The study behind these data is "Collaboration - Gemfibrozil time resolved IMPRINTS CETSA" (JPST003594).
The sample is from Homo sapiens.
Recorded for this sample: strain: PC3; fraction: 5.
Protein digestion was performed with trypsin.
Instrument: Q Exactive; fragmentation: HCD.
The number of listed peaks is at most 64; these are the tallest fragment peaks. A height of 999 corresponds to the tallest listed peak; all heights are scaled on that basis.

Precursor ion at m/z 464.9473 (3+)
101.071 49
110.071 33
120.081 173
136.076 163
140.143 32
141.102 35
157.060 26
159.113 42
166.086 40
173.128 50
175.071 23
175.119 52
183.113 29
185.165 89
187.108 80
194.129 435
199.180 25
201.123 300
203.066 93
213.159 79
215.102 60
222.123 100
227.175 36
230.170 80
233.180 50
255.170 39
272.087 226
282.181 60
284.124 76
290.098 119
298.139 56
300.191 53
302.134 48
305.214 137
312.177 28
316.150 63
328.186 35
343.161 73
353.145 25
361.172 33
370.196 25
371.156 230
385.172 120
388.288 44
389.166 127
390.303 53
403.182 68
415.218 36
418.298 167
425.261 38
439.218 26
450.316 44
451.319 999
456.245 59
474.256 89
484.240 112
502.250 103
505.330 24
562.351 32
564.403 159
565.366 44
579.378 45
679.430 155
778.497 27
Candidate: ISDSVLVDIK[TMTpro]
P(correct): 99%
Formula: C56[13C]7H110N12[15N]2O20 | Monoisotopic mass: 1391.8196 Da | Share of listed intensity explained: 53% | Backbone bonds with an ion: 8 of 9 | Source protein: T-complex protein 1 subunit epsilon (CCT5, P48643) | Protein positions: 151-160 | Species: Homo sapiens | Observed mass: 1391.820 Da | Residues whose order the peaks leave open: I1-S2
Fragment assignments: 451.319 (y1), 201.123 (b2), 272.087 (internal SDS-H2O), 564.403 (y2), 679.430 (y3), 305.214 (intact tag), 389.166 (internal SDSV), 385.172 (b4-H2O), 290.098 (internal SDS), 484.240 (b5-H2O), 502.250 (b5), 474.256 (a5), 284.124 (internal DSV-H2O), 403.182 (b4), 316.150 (b3), 282.181 (internal SVL-H2O), 298.139 (b3-H2O), 300.191 (internal SVL), 173.128 (a2), 302.134 (internal DSV), 415.218 (internal DSVL), 328.186 (internal LVD), 183.113 (b2-H2O), 778.497 (y4)